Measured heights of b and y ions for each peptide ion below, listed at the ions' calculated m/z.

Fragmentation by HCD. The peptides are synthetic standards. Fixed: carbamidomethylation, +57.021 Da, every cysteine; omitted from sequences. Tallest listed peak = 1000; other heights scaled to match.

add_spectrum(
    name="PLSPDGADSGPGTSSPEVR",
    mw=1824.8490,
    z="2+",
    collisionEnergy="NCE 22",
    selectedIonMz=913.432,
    peaks=[(175.119,50,"y1"),(211.144,70,"b2"),(274.187,70,"y2"),(298.176,220,"b3"),(500.283,100,"y4"),(510.256,190,"b5"),(587.315,60,"y5"),(638.314,70,"b7"),(674.347,70,"y6"),(753.341,210,"b8"),(764.847,920,"y16(2+)"),(775.394,20,"y7"),(808.363,1000,"y17(2+)"),(840.373,50,"b9"),(864.905,60,"y18(2+)"),(897.395,60,"b10"),(929.469,140,"y9"),(986.490,100,"y10"),(1073.522,270,"y11"),(1152.517,40,"b13"),(1188.549,110,"y12"),(1239.549,20,"b14"),(1259.586,20,"y13"),(1316.608,170,"y14"),(1326.581,60,"b15"),(1431.635,10,"y15"),(1528.687,210,"y16"),(1552.676,50,"b17"),(1615.719,60,"y17"),(1651.745,40,"b18")]
)

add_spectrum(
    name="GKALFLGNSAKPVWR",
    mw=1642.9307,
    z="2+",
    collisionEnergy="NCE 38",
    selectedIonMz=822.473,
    peaks=[(175.119,610,"y1"),(186.124,480,"b2"),(257.161,350,"b3"),(361.198,90,"y2"),(370.245,190,"b4"),(517.313,170,"b5"),(557.319,630,"y4"),(564.320,100,"y10(2+)"),(685.414,120,"y5"),(756.452,140,"y6"),(843.484,170,"y7"),(957.526,160,"y8"),(1014.548,1000,"y9"),(1127.632,700,"y10"),(1274.700,540,"y11"),(1387.784,160,"y12"),(1458.822,140,"y13")]
)

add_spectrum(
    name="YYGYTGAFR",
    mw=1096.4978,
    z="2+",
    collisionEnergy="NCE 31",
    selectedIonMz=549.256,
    peaks=[(175.119,30,"y1"),(327.134,110,"b2"),(384.155,90,"b3"),(450.246,90,"y4"),(551.294,190,"y5"),(714.357,100,"y6"),(771.378,1000,"y7"),(934.442,190,"y8")]
)

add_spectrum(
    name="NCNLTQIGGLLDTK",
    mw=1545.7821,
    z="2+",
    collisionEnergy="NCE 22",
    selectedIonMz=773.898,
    peaks=[(147.113,110,"y1"),(248.160,250,"y2"),(275.081,610,"b2"),(363.187,270,"y3"),(389.124,300,"b3"),(476.271,160,"y4"),(502.208,480,"b4"),(603.255,230,"b5"),(646.377,200,"y6"),(703.398,1000,"y7"),(716.877,150,"y13(2+)"),(731.314,150,"b6"),(816.483,510,"y8"),(844.398,370,"b7"),(944.541,370,"y9"),(1045.589,840,"y10"),(1071.525,110,"b10"),(1158.673,190,"y11"),(1272.716,510,"y12"),(1299.636,110,"b12"),(1400.684,60,"b13")]
)